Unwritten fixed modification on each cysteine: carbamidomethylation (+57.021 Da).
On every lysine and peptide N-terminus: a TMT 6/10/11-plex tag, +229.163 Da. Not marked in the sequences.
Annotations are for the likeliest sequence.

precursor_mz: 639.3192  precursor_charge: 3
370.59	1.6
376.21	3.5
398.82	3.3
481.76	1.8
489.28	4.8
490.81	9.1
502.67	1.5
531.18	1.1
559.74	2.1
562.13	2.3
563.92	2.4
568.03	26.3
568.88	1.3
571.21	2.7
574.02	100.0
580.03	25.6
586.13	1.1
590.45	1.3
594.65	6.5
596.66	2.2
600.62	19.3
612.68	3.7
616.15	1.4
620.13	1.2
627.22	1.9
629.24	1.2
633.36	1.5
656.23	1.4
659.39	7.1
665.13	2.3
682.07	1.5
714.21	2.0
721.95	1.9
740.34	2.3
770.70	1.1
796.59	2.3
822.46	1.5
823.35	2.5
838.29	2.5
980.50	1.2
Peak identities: y1 = 376.21, y2 = 489.28, y4 = 659.39, y5 = 796.59, y5 2+ = 398.82, y7 2+ = 490.81, y8 2+ = 574.02, b10 2+ = 714.21, b5-H3PO4 = 838.29, b8-H3PO4 2+ = 580.03
Putative peptide: S[+79.9663]RESS[+79.9663]PSHGLLK (very likely); else S[+79.9663]RES[+79.9663]SPSHGLLK (long shot)
Theoretical neutral mass: 1914.9371 Da
Error: -0.7 ppm
Matched intensity: 62%
Bond coverage: 6 of 11
Species: Homo sapiens
Neutral mass: 1914.936 Da
Residues whose order the peaks leave open: S1-S4, P6-S7, G9-L10

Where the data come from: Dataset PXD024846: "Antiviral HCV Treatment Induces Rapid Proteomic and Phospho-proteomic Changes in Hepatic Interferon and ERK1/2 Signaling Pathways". The sample derives from Homo sapiens. The sample: material: liver biopsy; clinical group: chronic hepatitis C virus infection; treatment: before and after direct-acting antiviral therapy mixed in TMT plex. Acquisition instrument: Orbitrap Fusion. Low-resolution MS/MS; allow 0.5 m/z on fragment masses.